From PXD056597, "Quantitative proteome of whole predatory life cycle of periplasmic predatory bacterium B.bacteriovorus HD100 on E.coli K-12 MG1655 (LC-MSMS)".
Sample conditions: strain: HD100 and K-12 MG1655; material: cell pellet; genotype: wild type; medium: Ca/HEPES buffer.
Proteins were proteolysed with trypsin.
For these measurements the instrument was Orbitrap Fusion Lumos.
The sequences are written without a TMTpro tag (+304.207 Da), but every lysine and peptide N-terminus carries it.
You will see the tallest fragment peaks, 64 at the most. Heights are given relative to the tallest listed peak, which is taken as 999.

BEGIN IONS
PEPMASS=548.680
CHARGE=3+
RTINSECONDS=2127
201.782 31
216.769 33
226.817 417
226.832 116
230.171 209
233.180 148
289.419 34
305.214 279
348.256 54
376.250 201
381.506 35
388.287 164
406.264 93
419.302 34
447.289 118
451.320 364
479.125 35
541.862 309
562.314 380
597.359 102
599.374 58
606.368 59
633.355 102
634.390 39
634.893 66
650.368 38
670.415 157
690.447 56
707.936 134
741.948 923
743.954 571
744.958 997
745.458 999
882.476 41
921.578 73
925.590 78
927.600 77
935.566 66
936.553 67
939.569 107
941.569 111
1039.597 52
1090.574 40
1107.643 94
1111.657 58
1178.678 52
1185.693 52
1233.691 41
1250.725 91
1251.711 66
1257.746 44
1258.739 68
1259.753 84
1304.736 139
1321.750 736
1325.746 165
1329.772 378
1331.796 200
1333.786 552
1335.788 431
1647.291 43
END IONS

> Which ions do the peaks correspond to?
y1 = 451.320, y4++ = 541.862, y5++ = 599.374, y6++ = 634.893, b1 = 376.250, b2 = 447.289, b3 = 562.314, b4 = 633.355, b6++ = 597.359, a1 = 348.256, whole tag = 305.214

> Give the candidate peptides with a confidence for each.
AADAQKK
Estimated confidence: 98%

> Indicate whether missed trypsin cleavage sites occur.
Number missed: 1, directly after K6.

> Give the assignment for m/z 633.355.
The ion b4 accounts for m/z 633.355: the first 4 residues (AADA), charge 1+.

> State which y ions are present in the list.
y1, y4, y5 and y6.

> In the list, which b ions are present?
b1, b2, b3, b4 and b6.